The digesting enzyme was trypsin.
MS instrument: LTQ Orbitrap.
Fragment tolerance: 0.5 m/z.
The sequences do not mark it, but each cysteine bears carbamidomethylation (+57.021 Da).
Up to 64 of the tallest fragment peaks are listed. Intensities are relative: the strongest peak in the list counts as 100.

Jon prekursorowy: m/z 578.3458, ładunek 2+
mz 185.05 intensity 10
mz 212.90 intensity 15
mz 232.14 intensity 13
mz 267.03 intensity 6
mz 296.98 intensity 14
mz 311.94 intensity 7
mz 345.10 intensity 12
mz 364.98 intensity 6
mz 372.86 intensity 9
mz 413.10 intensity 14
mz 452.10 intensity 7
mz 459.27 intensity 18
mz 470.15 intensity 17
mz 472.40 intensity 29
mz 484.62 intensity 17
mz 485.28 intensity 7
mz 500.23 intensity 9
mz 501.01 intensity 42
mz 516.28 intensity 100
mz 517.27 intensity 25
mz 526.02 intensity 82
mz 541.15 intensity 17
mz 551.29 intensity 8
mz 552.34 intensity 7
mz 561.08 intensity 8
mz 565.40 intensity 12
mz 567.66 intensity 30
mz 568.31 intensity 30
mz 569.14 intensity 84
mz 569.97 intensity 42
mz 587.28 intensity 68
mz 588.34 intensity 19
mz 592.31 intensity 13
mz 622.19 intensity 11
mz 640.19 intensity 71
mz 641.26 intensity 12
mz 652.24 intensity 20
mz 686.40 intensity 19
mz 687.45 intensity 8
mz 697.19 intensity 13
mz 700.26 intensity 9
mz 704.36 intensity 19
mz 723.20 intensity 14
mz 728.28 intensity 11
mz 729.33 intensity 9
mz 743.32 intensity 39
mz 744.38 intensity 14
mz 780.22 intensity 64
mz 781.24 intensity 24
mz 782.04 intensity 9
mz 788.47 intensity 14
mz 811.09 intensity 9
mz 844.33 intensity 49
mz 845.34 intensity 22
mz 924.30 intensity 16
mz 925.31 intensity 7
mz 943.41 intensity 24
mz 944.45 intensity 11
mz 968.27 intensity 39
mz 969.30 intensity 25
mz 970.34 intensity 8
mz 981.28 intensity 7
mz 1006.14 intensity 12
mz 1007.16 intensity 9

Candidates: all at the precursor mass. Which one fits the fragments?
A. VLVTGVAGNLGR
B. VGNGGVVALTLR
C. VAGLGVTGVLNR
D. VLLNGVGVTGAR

Which one? A, VLVTGVAGNLGR. The number of matched b and y ions is 20 for A, 3 for B, 2 for C and 4 for D.

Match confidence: almost certain
Fragment annotation: 185.05 a2, 212.90 b2, 232.14 y2, 311.94 b3, 345.10 y3, 413.10 b4, 452.10 b5-H2O, 459.27 y4, 470.15 b5, 472.40 y10++, 516.28 y5, 517.27 y5 13C, 551.29 b6-H2O, 587.28 y6, 588.34 y6 13C, 622.19 b7-H2O, 640.19 b7, 641.26 b7 13C, 686.40 y7, 687.45 y7 13C, 697.19 b8, 743.32 y8, 744.38 y8 13C, 844.33 y9, 845.34 y9 13C, 924.30 b10, 943.41 y10, 944.45 y10 13C, 981.28 b11